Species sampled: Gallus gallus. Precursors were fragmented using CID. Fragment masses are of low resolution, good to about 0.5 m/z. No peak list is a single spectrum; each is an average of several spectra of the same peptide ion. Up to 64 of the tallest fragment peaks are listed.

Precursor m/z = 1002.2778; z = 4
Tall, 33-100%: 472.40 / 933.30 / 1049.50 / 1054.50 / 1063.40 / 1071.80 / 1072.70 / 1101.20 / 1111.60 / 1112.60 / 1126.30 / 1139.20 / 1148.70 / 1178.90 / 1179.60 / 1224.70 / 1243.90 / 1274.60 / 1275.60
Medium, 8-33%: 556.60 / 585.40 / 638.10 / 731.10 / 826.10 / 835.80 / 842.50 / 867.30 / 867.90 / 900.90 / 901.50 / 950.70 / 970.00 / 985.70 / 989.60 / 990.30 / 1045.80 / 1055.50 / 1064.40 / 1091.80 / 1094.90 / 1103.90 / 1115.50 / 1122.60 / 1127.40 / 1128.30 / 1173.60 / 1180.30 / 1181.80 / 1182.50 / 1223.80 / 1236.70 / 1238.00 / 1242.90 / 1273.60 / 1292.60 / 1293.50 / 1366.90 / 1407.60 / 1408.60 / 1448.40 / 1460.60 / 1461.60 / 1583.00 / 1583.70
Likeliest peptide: MFGQELLFGRLDKDTLQNVLQVWYGPDEKIPSIR (high)
Elemental formula: C183H285N47O52S; Protein match: Vitellogenin-1 (VTG1, P87498); Organism: Gallus gallus; Order not fixed by the main ion series: M1-Q4, E5-L6, F8-R10, L11-D12, K13-D14, T15-L16, Q17-N18, L20-V22, P26-D27, E28-K29, P31-R34
Explained peaks: 472.40 = y4 | 556.60 = y10²⁺ | 585.40 = y5 | 731.10 = y12²⁺ | 826.10 = b14²⁺ | 842.50 = y7 | 933.30 = b16²⁺ | 950.70 = y16²⁺ | 1054.50 = y9 | 1055.50 = y9 13C | 1063.40 = y27³⁺ | 1071.80 = y18²⁺ | 1101.20 = y28³⁺ | 1103.90 = b19²⁺ | 1111.60 = y10 | 1112.60 = y10 13C | 1178.90 = y20²⁺ | 1179.60 = b10 | 1181.80 = y30³⁺ | 1273.60 = b22²⁺ | 1274.60 = y11 | 1275.60 = y11 13C | 1292.60 = b11 or y33³⁺ | 1366.90 = b23²⁺ | 1407.60 = b12 | 1408.60 = b12 13C | 1448.40 = b24²⁺ | 1460.60 = y12 | 1461.60 = y12 13C | 1583.00 = b27²⁺